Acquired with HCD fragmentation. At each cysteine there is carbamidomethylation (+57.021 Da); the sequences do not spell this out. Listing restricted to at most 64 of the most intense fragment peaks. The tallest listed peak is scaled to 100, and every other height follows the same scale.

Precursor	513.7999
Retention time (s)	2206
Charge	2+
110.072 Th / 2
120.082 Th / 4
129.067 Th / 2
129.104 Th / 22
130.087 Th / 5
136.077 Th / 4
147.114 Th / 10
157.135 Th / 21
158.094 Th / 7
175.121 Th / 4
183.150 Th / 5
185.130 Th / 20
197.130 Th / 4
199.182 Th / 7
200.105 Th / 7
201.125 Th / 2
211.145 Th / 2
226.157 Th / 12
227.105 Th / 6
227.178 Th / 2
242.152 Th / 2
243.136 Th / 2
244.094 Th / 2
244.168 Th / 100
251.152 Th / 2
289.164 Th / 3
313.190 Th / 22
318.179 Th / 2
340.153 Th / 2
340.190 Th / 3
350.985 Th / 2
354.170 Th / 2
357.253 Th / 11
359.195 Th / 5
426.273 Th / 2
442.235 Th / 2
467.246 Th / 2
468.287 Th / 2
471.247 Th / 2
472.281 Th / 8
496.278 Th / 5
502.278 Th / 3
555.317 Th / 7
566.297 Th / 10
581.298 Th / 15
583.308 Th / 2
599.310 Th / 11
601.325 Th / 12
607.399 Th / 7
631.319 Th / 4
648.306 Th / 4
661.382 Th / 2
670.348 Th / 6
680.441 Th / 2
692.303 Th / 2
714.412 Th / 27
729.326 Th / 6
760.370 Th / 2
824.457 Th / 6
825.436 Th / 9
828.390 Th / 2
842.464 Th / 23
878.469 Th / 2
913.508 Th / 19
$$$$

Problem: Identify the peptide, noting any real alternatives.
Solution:
- IAQLELDPK (99%)

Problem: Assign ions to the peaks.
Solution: 129.104 y1-H2O, 130.087 y1-NH3, 147.114 y1, 157.135 a2, 185.130 b2, 200.105 internal-AQ, 226.157 y2-H2O, 242.152 internal-QL, 243.136 internal-LE, 244.168 y2, 313.190 b3, 359.195 y3, 426.273 b4, 442.235 internal-AQLE, 471.247 internal-LELD, 472.281 y4, 555.317 b5, 583.308 y5-H2O, 601.325 y5, 714.412 y6, 824.457 y7-H2O, 825.436 y7-NH3, 842.464 y7, 913.508 y8

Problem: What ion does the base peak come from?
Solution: mz=244.168; ion=y2; description=the last 2 residues (PK), charge 1+